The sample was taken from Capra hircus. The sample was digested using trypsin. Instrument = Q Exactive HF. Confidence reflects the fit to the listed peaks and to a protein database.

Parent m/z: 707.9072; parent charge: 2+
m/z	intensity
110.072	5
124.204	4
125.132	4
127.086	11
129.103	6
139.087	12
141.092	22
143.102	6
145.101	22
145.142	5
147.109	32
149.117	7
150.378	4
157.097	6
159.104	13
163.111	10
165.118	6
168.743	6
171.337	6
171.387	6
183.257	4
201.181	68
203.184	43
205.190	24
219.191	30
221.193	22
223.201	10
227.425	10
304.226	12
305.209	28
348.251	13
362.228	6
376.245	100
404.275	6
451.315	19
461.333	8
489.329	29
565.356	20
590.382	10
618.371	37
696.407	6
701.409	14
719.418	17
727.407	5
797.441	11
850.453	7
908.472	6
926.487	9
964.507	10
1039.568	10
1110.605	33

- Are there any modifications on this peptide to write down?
  Yes: an iTRAQ 8-plex tag on the N-terminus and an iTRAQ 8-plex tag on K7.

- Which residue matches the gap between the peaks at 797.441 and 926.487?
  Here the gap is 129.046, a match for glutamate (E) with its residue mass of 129.043.

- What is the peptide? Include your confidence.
  (+304.21)-ALETMNK(+304.21)
Confidence: 99%

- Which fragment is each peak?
  451.315 y_1+; 565.356 y_2+; 797.441 y_4+; 926.487 y_5+; 1039.568 y_6+; 376.245 b_1+; 489.329 b_2+; 618.371 b_3+; 719.418 b_4+; 850.453 b_5+; 964.507 b_6+; 908.472 y_5-H2O+; 701.409 b_4-H2O+; 348.251 a_1+; 461.333 a_2+; 590.382 a_3+; 305.209 intact tag

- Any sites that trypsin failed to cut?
  Count: 0.